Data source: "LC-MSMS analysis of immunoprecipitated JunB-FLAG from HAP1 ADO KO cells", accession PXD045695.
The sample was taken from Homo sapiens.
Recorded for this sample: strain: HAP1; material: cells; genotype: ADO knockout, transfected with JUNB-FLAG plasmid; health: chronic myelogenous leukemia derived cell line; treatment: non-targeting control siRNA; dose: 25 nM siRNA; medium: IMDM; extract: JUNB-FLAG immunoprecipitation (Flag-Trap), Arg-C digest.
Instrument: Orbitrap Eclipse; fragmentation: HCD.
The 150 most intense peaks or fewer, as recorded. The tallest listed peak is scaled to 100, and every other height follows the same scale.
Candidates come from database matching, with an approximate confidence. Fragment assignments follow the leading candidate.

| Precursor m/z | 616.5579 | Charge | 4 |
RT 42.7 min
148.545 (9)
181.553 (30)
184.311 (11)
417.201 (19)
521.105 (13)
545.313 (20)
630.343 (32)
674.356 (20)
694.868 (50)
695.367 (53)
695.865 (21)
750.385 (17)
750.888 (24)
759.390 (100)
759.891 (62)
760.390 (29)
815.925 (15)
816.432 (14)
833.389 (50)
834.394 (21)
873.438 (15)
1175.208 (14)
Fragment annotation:
417.201 b7++
545.313 y4
630.343 y10++
674.356 y5
694.868 y11++
695.367 y11++ isotope
695.865 y11++ 2nd isotope
750.385 y12-H2O++
750.888 y12-NH3++
759.390 y12++
759.891 y12++ isotope
760.390 y12++ 2nd isotope
815.925 y13++
816.432 y13++ isotope
833.389 b7
834.394 b7 isotope
873.438 y14++
Assignment: KLM[+15.9949]NTNDLEESRQLTEEIQR
Estimated confidence: probable
Mods: oxidation on M3
Chemical formula: C100H171N31O39S
Calculated mass: 2462.2071 Da
Explained intensity: 88%
Species: Homo sapiens
Residues the ladder does not order: K1-N6, S11-T15, E17-R20